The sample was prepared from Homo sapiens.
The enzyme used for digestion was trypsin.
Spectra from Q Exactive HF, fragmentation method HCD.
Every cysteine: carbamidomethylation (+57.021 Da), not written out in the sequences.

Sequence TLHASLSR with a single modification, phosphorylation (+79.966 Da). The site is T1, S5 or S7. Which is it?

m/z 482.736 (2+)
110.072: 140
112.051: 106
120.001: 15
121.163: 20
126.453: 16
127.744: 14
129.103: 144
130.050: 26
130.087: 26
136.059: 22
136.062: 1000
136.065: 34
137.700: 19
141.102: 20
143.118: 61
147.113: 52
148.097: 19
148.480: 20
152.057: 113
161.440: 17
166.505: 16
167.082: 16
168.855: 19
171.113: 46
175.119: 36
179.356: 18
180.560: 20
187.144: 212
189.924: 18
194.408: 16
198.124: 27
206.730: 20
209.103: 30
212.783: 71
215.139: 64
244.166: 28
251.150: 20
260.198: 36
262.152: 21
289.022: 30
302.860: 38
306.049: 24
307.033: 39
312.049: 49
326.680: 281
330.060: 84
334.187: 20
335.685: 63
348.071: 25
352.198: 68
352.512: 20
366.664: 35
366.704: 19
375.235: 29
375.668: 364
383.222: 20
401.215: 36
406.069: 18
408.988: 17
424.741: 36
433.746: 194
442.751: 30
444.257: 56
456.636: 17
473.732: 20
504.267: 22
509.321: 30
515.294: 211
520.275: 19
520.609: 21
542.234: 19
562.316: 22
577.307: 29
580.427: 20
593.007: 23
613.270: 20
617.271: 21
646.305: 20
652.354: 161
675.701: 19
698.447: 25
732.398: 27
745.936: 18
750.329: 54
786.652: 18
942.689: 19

Supporting ion data: y2 at 262.152 and y3 at 375.235. Fit: S5, not S7. The fragment evidence, b2 at 215.139, b3 at 352.198 and y6++ at 375.668, agrees with S5 but not with T1. Position of the modification: S5. Written out: TLHAS(ph)LSR.

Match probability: 95%
Fragment annotation:
110.072  imm H
175.119  y1
187.144  a2
215.139  b2
262.152  y2
326.680  y6-H3PO4++
334.187  b3-H2O
352.198  b3
366.664  y6-H2O++
375.235  y3
375.668  y6++
383.222  y7-H3PO4++
433.746  parent-H3PO4++
444.257  y4-H3PO4
473.732  parent-H2O++
515.294  y5-H3PO4
542.234  y4
613.270  y5
652.354  y6-H3PO4
750.329  y6